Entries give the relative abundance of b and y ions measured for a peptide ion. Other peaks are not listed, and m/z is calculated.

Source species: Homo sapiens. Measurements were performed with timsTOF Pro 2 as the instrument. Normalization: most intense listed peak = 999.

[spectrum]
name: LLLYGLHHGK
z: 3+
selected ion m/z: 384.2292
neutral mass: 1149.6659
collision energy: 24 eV
idx          mass         intensity    Annotation
1            341.19       666          y3+
2            406.21       496          y7++
3            462.76       184          y8++
4            478.25       333          y4+
5            591.34       319          y5+
6            648.36       999          y6+
7            811.42       453          y7+
8            924.51       411          y8+

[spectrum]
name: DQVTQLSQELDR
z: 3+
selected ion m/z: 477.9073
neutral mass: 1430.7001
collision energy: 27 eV
idx          mass         intensity    Annotation
1            444.21       533          b4+
2            572.27       381          b5+
3            685.35       333          b6+
4            747.36       999          y6+
5            860.45       85           y7+
6            988.51       448          y8+

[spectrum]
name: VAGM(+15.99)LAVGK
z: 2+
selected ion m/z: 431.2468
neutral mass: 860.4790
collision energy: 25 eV
idx          mass         intensity    Annotation
1            374.24       372          y4+
2            375.17       391          b4+
3            487.32       298          y5+
4            488.25       273          b5+
5            559.29       416          b6+
6            634.36       956          y6+
7            658.36       521          b7+
8            691.38       999          y7+
9            715.38       248          b8+
10           762.42       937          y8+

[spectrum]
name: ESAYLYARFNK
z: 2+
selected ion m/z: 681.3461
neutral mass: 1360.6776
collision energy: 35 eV
idx          mass         intensity    Annotation
1            288.12       421          b3+
2            408.22       285          y3+
3            451.18       598          b4+
4            564.27       455          b5+
5            564.33       394          y4+
6            635.36       632          y5+
7            798.43       999          y6+
8            911.51       843          y7+
9            954.47       68           b8+
10           1074.57      333          y8+
11           1145.61      299          y9+
12           1215.58      143          b10+

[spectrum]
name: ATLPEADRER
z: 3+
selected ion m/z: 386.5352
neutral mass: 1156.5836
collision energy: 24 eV
idx          mass         intensity    Annotation
1            323.67       226          y5++
2            388.19       419          y6++
3            427.72       210          b8++
4            436.71       999          y7++
5            460.26       220          y3+
6            493.26       964          y8++
7            543.78       244          y9++
8            575.29       118          y4+
9            646.33       70           y5+
10           698.34       156          b7+
11           775.37       215          y6+
12           872.42       150          y7+

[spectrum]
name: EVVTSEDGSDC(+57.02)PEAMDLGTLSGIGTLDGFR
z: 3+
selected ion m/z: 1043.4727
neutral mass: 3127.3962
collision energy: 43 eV
idx          mass         intensity    Annotation
1            322.19       674          y2+
2            379.21       639          y3+
3            468.25       999          y9++
4            494.24       801          y4+
5            568.31       290          y11++
6            607.32       302          y5+
7            645.31       697          b6+
8            647.34       569          y13++
9            703.89       976          y14++
10           708.37       581          y6+
11           760.34       441          b7+
12           761.40       418          y15++
13           765.39       581          y7+
14           817.36       523          b8+
15           878.47       801          y8+
16           904.39       546          b9+
17           935.49       546          y9+
18           1022.53      314          y10+
19           1135.61      314          y11+
20           1179.45      627          b11+
21           1236.66      453          y12+
22           1242.55      801          y24++
23           1293.68      256          y13+
24           1307.08      500          y25++
25           1401.12      546          y27++
26           1476.58      488          b14+
27           1521.79      627          y15+

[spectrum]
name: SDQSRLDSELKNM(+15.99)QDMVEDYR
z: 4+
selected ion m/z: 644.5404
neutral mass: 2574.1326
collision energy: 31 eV
idx          mass         intensity    Annotation
1            341.16       755          y5++
2            453.21       363          y3+
3            582.25       999          y4+
4            601.74       407          y9++
5            681.32       370          y5+
6            687.34       170          b12++
7            687.34       170          b6+
8            722.81       503          y11++
9            812.36       185          y6+
10           882.40       577          b15++
11           927.39       74           y7+
12           947.92       607          b16++
13           997.45       577          b17++
14           1018.44      303          b9+
15           1131.53      407          b10+

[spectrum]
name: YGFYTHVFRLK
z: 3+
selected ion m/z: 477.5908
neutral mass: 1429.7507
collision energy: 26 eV
idx          mass         intensity    Annotation
1            400.25       580          y6++
2            416.30       455          y3+
3            450.77       446          y7++
4            532.31       553          y8++
5            563.37       544          y4+
6            605.84       535          y9++
7            634.35       526          y10++
8            662.43       999          y5+
9            799.49       250          y6+
10           900.54       89           y7+
11           1063.60      241          y8+

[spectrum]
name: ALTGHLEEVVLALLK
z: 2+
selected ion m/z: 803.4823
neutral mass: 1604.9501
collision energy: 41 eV
idx          mass         intensity    Annotation
1            260.20       999          y2+
2            373.28       412          y3+
3            444.32       358          y4+
4            557.40       293          y5+
5            722.38       568          b7+
6            755.54       504          y7+
7            851.43       211          b8+
8            950.49       806          b9+
9            1013.62      651          y9+
10           1049.56      394          b10+
11           1126.71      440          y10+
12           1162.65      477          b11+
13           1233.68      321          b12+

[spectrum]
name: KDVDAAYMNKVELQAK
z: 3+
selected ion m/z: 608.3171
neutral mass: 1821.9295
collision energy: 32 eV
idx          mass         intensity    Annotation
1            244.13       340          b2+
2            343.20       330          b3+
3            346.21       422          y3+
4            408.25       582          y7++
5            458.22       267          b4+
6            459.29       223          y4+
7            465.27       393          y8++
8            530.79       276          y9++
9            588.34       664          y5+
10           600.30       999          b6+
11           647.84       393          y11++
12           682.83       233          b12++
13           683.36       301          y12++
14           687.40       601          y6+
15           740.88       325          y13++
16           763.36       398          b7+
17           790.41       271          y14++
18           815.50       315          y7+
19           847.92       684          y15++
20           894.40       242          b8+
21           929.54       301          y8+
22           1008.45      267          b9+
23           1060.58      131          y9+
24           1223.65      354          y10+
25           1294.68      349          y11+
26           1364.65      296          b12+
27           1480.75      281          y13+

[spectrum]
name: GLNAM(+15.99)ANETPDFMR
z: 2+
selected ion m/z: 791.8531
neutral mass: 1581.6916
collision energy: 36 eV
idx          mass         intensity    Annotation
1            356.19       586          b4+
2            503.23       230          b5+
3            574.27       423          b6+
4            665.31       519          y5+
5            688.31       288          b7+
6            766.36       701          y6+
7            817.35       999          b8+
8            895.40       577          y7+
9            918.40       250          b9+
10           1009.44      317          y8+
11           1080.48      423          y9+
12           1277.55      211          b12+
13           1298.55      615          y11+
14           1408.59      202          b13+
15           1412.59      125          y12+